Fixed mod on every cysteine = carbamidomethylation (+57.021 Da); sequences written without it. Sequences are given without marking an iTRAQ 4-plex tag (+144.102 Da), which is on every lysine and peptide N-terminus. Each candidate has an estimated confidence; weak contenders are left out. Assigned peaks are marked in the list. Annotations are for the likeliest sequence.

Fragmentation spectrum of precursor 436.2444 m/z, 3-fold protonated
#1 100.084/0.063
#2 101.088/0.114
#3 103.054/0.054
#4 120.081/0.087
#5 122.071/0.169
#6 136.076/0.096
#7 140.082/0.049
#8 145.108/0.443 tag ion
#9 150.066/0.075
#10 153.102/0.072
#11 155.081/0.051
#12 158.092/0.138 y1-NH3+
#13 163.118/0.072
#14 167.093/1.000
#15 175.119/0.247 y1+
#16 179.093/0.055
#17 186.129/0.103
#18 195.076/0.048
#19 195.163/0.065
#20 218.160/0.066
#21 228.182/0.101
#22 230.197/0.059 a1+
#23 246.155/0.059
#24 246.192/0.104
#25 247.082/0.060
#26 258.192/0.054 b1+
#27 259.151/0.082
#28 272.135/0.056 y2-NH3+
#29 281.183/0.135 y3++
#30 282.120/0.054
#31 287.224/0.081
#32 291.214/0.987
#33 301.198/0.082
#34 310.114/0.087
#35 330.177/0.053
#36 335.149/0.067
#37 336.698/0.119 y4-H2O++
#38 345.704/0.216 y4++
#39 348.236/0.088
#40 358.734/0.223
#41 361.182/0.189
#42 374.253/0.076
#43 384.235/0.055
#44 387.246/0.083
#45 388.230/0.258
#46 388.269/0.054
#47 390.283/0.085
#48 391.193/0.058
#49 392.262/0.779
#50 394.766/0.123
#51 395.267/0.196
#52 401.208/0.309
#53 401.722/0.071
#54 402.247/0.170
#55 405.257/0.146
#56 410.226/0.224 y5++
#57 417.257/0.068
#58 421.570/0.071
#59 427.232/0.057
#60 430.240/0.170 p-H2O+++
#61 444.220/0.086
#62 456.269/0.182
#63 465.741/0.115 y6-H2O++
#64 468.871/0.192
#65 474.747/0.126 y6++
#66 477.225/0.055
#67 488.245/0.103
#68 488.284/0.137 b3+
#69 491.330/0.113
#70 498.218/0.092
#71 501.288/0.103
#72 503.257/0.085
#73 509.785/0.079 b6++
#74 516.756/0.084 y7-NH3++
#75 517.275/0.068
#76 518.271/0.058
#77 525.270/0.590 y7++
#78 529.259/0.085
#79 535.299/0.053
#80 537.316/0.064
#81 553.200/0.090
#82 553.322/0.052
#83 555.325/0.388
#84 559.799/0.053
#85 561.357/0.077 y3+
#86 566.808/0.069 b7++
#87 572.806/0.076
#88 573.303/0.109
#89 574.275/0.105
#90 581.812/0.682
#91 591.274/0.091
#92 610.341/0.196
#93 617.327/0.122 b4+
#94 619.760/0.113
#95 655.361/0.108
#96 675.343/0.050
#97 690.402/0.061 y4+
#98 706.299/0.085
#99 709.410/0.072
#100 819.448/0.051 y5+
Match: LTEEEKNR
Reliability: firm, 99%
PTMs: only the fixed ones
Formula: C49[13C]6H95N15[15N]2O19
Theoretical neutral mass: 1305.7132 Da
Backbone bonds with an ion: 7 of 7
Protein's organism: Bos taurus

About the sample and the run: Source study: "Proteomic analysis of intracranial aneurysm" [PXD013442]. Sampled organism(s): Homo sapiens. Sample conditions: material: brain vessel tissue; groups in itraq mix: control and three intracranial aneurysm subgroups (pooled). Cleaved with trypsin. Note that the data were acquired on LTQ Orbitrap with HCD fragmentation.